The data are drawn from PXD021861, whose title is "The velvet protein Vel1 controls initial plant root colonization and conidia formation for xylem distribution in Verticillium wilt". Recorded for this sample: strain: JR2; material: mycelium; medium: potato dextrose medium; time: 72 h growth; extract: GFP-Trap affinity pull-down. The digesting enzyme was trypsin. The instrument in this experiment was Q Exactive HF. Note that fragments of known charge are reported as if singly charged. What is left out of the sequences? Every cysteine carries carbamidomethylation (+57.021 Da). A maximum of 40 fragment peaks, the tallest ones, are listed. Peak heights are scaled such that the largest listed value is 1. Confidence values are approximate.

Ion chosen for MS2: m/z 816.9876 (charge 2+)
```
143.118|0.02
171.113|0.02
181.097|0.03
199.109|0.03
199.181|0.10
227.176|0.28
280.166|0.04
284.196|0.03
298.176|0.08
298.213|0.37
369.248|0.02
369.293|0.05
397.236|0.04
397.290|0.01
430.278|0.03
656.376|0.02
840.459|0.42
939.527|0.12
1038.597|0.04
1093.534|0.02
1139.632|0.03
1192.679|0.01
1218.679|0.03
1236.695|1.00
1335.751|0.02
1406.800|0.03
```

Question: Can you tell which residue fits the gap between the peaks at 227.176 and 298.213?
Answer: The spacing of 71.037 matches alanine (A), whose residue mass is 71.037.

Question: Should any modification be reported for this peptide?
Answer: No, none.

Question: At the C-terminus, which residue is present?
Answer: Arginine (R)

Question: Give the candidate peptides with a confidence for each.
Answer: ILAVPTVVPSPEGVVR - 0.99

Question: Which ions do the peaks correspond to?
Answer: 143.118 [internal-AV-CO], 171.113 [internal-AV], 181.097 [internal-PT-H2O], 199.109 [internal-PT], 199.181 [a2], 227.176 [b2], 280.166 [internal-VPT-H2O], 284.196 [internal-LAV], 298.176 [internal-VPT], 298.213 [b3], 430.278 [y4], 656.376 [y6], 840.459 [y8], 939.527 [y9], 1038.597 [y10], 1218.679 [y12-H2O], 1236.695 [y12], 1406.800 [y14]